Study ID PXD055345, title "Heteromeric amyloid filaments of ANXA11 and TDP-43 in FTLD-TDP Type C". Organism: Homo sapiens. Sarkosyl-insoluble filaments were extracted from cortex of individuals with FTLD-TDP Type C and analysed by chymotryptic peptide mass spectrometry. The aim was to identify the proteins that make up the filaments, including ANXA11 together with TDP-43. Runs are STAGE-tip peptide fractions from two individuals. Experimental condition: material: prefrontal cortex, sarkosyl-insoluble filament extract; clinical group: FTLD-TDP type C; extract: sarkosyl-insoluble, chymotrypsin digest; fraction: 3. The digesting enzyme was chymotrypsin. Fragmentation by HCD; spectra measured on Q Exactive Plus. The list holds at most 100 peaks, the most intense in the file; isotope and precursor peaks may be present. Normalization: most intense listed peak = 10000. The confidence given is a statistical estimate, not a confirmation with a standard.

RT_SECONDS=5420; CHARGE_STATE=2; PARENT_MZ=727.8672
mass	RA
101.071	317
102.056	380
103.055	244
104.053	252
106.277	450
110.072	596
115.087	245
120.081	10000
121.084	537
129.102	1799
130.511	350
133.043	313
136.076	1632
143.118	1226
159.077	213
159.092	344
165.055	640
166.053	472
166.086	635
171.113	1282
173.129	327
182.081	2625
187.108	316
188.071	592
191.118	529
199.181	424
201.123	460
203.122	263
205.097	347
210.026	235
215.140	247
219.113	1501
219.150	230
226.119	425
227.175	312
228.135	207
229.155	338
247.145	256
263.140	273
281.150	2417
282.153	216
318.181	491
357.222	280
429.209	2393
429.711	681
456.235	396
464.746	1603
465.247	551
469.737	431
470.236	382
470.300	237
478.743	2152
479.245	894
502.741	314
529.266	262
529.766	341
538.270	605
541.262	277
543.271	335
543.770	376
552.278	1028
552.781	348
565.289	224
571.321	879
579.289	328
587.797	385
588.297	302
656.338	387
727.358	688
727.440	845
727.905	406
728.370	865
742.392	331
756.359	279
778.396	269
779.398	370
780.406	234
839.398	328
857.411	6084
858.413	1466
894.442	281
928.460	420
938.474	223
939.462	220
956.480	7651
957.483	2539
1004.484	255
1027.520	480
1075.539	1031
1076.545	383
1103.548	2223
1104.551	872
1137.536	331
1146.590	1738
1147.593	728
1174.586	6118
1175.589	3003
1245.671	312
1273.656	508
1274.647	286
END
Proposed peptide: SIRVDGNDVFAVY, high
Mods: none; Error: -0.2 ppm; Share of listed intensity explained: 74%; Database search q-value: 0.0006; Protein: 2-oxoisovalerate dehydrogenase subunit alpha, mitochondrial (BCKDHA, P12694); Position in protein: 295-307; Termini: one end was not made by the enzyme; Residues whose order the peaks leave open: S1-I2, V4-D5, G6-D8
Peak labels:
immonium F: 120.081
immonium F 13C: 121.084
immonium Y: 136.076
internal AV-CO: 143.118
internal AV: 171.113
a2+: 173.129
y1+: 182.081
internal FA-CO: 191.118
b2+: 201.123
internal FA: 219.113
internal VF-CO: 219.150
internal VF: 247.145
y2-H2O+: 263.140
y2+: 281.150
y2+ 13C: 282.153
internal VFA: 318.181
b3+: 357.222
b8++: 429.209
b8++ 13C: 429.711
b9-H2O++: 469.737
b9-H2O++ 13C: 470.236
b9++: 478.743
b9++ 13C: 479.245
b10-H2O++: 543.271
b10-NH3++: 543.770
b10++: 552.278
b10++ 13C: 552.781
b5+: 571.321
b11-NH3++: 579.289
b11++: 587.797
b11++ 13C: 588.297
b8-H2O+: 839.398
b8+: 857.411
b8+ 13C: 858.413
b9-H2O+: 938.474
b9-NH3+: 939.462
b9+: 956.480
b9+ 13C: 957.483
b10+: 1103.548
b10+ 13C: 1104.551
a11+: 1146.590
a11+ 13C: 1147.593
b11+: 1174.586
b11+ 13C: 1175.589
b12+: 1273.656